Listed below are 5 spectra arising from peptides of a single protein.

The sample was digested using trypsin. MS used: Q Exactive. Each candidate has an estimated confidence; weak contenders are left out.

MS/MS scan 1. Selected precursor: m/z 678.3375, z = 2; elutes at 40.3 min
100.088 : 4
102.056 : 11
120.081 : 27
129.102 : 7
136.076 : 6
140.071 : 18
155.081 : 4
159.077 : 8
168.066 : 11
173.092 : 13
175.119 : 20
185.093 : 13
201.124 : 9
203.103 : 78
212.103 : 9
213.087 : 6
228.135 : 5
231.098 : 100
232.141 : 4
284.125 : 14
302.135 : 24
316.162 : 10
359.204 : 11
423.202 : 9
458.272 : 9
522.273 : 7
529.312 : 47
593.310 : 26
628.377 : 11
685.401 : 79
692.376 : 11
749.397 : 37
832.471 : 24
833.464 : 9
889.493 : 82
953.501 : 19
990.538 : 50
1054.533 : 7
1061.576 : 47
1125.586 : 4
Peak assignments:
mz,ion
175.119,y1 +R
423.202,y3 +TM(+15.99)
522.273,y4 +V
593.310,y5 +A
692.376,y6 +V
749.397,y7 +G
953.501,y9 +GF
1054.533,y10 +T
1125.586,y11 +A
231.098,b2 +TE
302.135,b3 +A
359.204,y3-CH4SO
458.272,y4-CH4SO
529.312,y5-CH4SO
628.377,y6-CH4SO
685.401,y7-CH4SO
832.471,y8-CH4SO
889.493,y9-CH4SO
990.538,y10-CH4SO
1061.576,y11-CH4SO
213.087,b2-H2O
284.125,b3-H2O
203.103,a2
155.081,int. AT-H2O
159.077,int. TG
173.092,int. AT
201.124,int. VT
228.135,int. GVA
102.056,imm E
120.081,imm F
Likeliest peptide: TEATGFGVAVTM(+15.99)R
Probability correct: 99%

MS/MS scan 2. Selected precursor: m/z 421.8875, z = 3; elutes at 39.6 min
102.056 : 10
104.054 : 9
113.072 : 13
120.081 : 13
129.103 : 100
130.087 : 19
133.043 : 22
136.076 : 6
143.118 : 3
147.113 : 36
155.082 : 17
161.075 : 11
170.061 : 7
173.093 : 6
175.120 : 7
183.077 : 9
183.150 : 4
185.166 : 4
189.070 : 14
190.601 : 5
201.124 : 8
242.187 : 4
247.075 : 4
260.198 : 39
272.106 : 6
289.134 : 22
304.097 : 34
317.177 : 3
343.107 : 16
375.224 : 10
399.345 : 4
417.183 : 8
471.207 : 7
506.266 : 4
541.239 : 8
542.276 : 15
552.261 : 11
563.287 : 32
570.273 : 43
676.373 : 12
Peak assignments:
mz,ion
147.113,y1 +K
260.198,y2 +L
375.224,y3 +D
506.266,y4 +M
563.287,y5 +G
676.373,y6 +L
129.103,y1-H2O
130.087,y1-NH3
242.187,y2-H2O
183.077,b2-H2O
343.107,b3-H2O
471.207,b4-H2O
570.273,b5-H2O
102.056,a1
173.093,a2
161.075,int. GM-CO
189.070,int. GM
247.075,int. MD
289.134,int. C(+57.02)K
304.097,int. GMD
417.183,int. LGMD
104.054,imm M
133.043,imm C(cam)
Likeliest peptide: EAC(+57.02)KVLGMDLK
Probability correct: 99%

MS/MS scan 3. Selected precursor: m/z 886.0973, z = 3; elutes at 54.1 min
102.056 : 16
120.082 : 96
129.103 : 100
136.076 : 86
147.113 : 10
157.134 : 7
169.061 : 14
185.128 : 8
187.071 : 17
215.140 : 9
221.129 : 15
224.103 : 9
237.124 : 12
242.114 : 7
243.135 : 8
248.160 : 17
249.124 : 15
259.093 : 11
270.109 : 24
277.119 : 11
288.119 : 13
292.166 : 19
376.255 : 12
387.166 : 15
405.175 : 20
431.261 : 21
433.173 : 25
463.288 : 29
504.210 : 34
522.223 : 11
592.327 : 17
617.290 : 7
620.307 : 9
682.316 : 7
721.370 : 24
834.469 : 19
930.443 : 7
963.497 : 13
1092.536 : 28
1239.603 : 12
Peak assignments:
mz,ion
147.113,y1 +K
248.160,y2 +T
376.255,y3 +K
463.288,y4 +S
592.327,y5 +E
721.370,y6 +E
834.469,y7 +L
963.497,y8 +E
1092.536,y9 +E
1239.603,y10 +F
620.307,y10++
187.071,b2 +EG
288.119,b3 +T
522.223,b5 +YA
129.103,y1-H2O
169.061,b2-H2O
270.109,b3-H2O
433.173,b4-H2O
504.210,b5-H2O
617.290,b6-H2O
102.056,a1
157.134,int. AI-CO
185.128,int. AI
215.140,int. EL-CO
221.129,int. FT-CO
243.135,int. EL
249.124,int. FT
259.093,int. EE
277.119,int. FE
292.166,int. YK
120.082,imm F
136.076,imm Y
Likeliest peptide: EGTYAIYKEGGFTFEELEESKTK
Probability correct: 99%

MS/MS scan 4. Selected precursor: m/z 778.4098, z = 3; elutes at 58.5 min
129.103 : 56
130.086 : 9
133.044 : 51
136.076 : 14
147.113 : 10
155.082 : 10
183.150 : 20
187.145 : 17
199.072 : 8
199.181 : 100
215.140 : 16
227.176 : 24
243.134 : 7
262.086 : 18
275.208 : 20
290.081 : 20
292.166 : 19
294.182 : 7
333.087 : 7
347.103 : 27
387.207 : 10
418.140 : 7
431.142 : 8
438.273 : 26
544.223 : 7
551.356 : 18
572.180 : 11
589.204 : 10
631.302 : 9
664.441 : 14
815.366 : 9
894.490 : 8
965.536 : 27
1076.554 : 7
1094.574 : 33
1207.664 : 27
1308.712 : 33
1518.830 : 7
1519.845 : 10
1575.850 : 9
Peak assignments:
mz,ion
147.113,y1 +K
275.208,y2 +K
438.273,y3 +Y
551.356,y4 +L
664.441,y5 +I
894.490,y7 +DD
965.536,y8 +A
1094.574,y9 +E
1207.664,y10 +L
1308.712,y11 +T
1518.830,y13 +PI
1575.850,y14 +G
227.176,b2 +LI
387.207,b3 +C(+57.02)
815.366,b8
129.103,y1-H2O
130.086,y1-NH3
1076.554,y9-H2O
199.181,a2
155.082,int. GP
187.145,int. IT-CO
215.140,int. IT
243.134,int. LE
262.086,int. C(+57.02)E-CO
290.081,int. C(+57.02)E
292.166,int. YK
347.103,int. C(+57.02)EG
418.140,int. C(+57.02)EGA
431.142,int. EADD
133.044,imm C(cam)
136.076,imm Y
1519.845,y13 isotope
Likeliest peptide: LIC(+57.02)EGANGPITLEADDILYKK
Probability correct: 99%

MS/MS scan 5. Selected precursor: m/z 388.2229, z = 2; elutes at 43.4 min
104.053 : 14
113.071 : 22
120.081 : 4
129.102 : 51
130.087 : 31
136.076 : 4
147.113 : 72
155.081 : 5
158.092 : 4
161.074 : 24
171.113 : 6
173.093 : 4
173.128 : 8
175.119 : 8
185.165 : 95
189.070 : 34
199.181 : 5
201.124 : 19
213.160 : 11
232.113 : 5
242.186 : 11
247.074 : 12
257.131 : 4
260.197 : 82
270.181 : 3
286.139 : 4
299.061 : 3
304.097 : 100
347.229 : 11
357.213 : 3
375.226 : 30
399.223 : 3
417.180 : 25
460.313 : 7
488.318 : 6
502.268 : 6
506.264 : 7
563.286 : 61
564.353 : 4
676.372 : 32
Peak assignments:
mz,ion
147.113,y1 +K
260.197,y2 +L
375.226,y3 +D
506.264,y4 +M
563.286,y5 +G
676.372,y6 +L
213.160,b2 +VL
270.181,b3 +G
129.102,y1-H2O
130.087,y1-NH3
357.213,y3-H2O
185.165,a2
242.186,a3
161.074,int. GM-CO
171.113,int. LG
189.070,int. GM
247.074,int. MD
304.097,int. GMD
417.180,int. LGMD
104.053,imm M
Likeliest peptide: VLGMDLK
Probability correct: 99%

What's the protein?
Glutamate dehydrogenase (gluD, A0A0B7GUB4, Treponema phagedenis).

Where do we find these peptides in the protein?
TEATGFGVAVTMR (188-200), EACKVLGMDLK (201-211), VLGMDLK (205-211), EGTYAIYKEGGFTFEELEESKTK (248-270), LICEGANGPITLEADDILYKK (317-337).

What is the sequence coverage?
16% coverage, from 68 of 421 residues.